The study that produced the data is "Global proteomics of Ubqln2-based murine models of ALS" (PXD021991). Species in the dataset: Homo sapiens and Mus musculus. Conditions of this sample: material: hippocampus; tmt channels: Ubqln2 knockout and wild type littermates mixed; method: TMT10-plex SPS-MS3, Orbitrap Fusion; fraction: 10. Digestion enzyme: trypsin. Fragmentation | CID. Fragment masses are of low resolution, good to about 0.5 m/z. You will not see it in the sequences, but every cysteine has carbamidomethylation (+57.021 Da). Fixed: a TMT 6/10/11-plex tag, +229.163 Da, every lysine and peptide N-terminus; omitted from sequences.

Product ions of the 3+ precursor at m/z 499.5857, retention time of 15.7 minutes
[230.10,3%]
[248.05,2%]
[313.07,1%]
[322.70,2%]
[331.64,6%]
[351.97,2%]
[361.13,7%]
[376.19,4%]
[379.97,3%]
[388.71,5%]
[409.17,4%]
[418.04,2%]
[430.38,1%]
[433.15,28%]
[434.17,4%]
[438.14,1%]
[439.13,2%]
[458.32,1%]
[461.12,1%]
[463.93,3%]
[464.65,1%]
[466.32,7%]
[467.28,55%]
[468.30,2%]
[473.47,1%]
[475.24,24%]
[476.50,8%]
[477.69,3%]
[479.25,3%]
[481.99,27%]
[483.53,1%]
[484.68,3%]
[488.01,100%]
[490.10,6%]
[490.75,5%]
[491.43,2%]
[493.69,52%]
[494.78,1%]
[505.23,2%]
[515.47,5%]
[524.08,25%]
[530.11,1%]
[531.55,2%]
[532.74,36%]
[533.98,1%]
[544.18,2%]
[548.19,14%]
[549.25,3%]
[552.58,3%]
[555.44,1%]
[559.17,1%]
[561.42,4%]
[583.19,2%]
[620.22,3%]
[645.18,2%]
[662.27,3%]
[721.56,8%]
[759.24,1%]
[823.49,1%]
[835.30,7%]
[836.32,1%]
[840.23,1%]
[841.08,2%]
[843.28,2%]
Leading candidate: QM[Oxidation]DTNNDGK - 0.99
Modifications: oxidation on M2
Molecular formula: C54[13C]8H103N15[15N]2O23S
Precursor mass error: +0.7 ppm
Explained intensity: 43%
Neutral mass: 1495.735 Da
Stretches of unproven order: Q1-D3
Ion assignments: 331.64: y4²⁺ | 361.13: b4²⁺ | 376.19: y1 | 388.71: y5²⁺ | 433.15: y2 | 434.17: y2 isotope | 475.24: b6²⁺ | 493.69: prec-H2O³⁺ | 524.08: b7-H2O²⁺ or b7-NH3²⁺ | 532.74: b7²⁺ | 548.19: y3 | 549.25: y3 isotope | 620.22: b3 | 662.27: y4 | 835.30: b5 | 836.32: b5 isotope